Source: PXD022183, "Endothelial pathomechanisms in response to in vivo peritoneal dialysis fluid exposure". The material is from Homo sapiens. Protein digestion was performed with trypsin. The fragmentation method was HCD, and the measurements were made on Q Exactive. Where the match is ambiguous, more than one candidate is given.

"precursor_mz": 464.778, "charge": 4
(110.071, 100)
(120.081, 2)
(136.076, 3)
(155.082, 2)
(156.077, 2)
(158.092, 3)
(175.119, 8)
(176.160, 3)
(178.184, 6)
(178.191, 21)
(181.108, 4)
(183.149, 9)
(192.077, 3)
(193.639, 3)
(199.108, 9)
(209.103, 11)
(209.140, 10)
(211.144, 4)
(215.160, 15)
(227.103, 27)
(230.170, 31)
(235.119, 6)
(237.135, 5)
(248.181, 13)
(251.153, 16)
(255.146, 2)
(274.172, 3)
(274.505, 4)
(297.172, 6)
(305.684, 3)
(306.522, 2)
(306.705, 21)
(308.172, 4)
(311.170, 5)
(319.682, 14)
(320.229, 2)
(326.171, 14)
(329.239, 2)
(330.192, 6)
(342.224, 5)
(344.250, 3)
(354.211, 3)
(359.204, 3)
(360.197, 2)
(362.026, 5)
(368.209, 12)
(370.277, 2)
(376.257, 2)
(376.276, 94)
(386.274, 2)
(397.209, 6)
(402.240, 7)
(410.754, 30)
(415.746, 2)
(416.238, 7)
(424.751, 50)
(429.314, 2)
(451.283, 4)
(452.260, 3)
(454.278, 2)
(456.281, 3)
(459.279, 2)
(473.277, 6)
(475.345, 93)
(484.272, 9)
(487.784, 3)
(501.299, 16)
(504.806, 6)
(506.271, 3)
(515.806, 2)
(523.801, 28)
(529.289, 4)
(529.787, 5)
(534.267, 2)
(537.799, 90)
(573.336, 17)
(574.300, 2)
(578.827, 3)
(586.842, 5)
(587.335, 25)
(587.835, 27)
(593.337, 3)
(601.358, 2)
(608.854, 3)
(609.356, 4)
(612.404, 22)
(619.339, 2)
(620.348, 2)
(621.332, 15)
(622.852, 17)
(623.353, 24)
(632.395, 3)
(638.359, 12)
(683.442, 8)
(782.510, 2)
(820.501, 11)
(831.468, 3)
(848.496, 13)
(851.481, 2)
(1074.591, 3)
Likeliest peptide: (tmt)-RDHPLPEVAHVK(tmt)
Match confidence: almost certain
Modified residues: a TMT 6/10/11-plex tag on the N-terminus and a TMT 6/10/11-plex tag on K12
Molecular formula: C78[13C]8H140N22[15N]2O21
Theoretical neutral mass: 1855.0834 Da
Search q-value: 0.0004
Source protein: Cytochrome c oxidase subunit 4 isoform 1, mitochondrial (COX4I1, P13073)
Location: 42-53
Taxon: Homo sapiens
Peaks accounted for: 376.28 = y(1) +K(tmt); 475.35 = y(2) +V; 612.40 = y(3) +H; 306.71 = y(3)^2; 683.44 = y(4) +A; 342.22 = y(4)^2; 782.51 = y(5) +V; 456.28 = y(6)^2 +E; 504.81 = y(7)^2 +P; 386.27 = b(1) +(tmt)-R; 193.64 = b(1)^2; 501.30 = b(2) +D; 251.15 = b(2)^2; 638.36 = b(3) +H; 319.68 = b(3)^2; 368.21 = b(4)^2 +P; 848.50 = b(5) +L; 424.75 = b(5)^2; 473.28 = b(6)^2 +P; 1074.59 = b(7) +E; 537.80 = b(7)^2; 587.34 = b(8)^2 +V; 622.85 = b(9)^2 +A; 601.36 = y(9)-NH3^2; 484.27 = b(2)-NH3; 620.35 = b(3)-H2O; 621.33 = b(3)-NH3; 311.17 = b(3)-NH3^2; 359.20 = b(4)-H2O^2; 831.47 = b(5)-NH3; 415.75 = b(5)-H2O^2; 416.24 = b(5)-NH3^2; 529.29 = b(7)-NH3^2; 820.50 = a(5); 181.11 = AH-CO internal; 183.15 = PL-CO internal; 199.11 = PE-CO internal; 209.10 = AH internal; 209.14 = HV-CO internal; 211.14 = PL internal; 227.10 = PE internal; 235.12 = HP internal; 237.14 = HV internal; 308.17 = VAH internal; 326.17 = PEV internal; 397.21 = PEVA internal; 534.27 = PEVAH internal; 110.07 = immonium H; 230.17 = intact tag; 529.79 = b(7)-NH3^2 iso1; 587.84 = b(8)^2 iso1; 623.35 = b(9)^2 iso1